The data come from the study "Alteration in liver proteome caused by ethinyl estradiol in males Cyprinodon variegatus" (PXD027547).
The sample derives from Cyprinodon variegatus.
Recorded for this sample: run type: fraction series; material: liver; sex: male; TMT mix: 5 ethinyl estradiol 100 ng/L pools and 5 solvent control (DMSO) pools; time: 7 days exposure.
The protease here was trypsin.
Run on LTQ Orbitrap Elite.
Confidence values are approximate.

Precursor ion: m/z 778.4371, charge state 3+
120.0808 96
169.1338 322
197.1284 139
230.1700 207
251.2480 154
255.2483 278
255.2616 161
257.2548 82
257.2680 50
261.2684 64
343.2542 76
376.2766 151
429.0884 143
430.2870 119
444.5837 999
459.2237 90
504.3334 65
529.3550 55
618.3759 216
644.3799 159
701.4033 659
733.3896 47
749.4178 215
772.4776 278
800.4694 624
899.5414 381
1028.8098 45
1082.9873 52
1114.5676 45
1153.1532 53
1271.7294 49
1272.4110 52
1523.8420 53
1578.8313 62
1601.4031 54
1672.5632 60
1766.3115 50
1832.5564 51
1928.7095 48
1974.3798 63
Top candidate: (tmt)-ISVDGVVPVFDNIMNQK(tmt)
Confidence: 99%
Mods: a TMT 6/10/11-plex tag on the N-terminus and a TMT 6/10/11-plex tag on K17
Explained intensity: 59%
Backbone bonds with an ion: 11 of 16
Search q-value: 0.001
From protein: Cathepsin D (A0A3Q2FFT0)
Residues: 192-208
Residues whose order the peaks leave open: P8-I13
What each peak is: Imm-F at 120.08, internal VP-CO at 169.13, internal VP at 197.13, tag ion at 230.17, b1 at 343.25, y1 at 376.28, b2 at 430.29, internal PVFD at 459.22, y2 at 504.33, b3 at 529.36, y3 at 618.38, b4 at 644.38, b5 at 701.40, y4 at 749.42, a6 at 772.48, b6 at 800.47, b7 at 899.54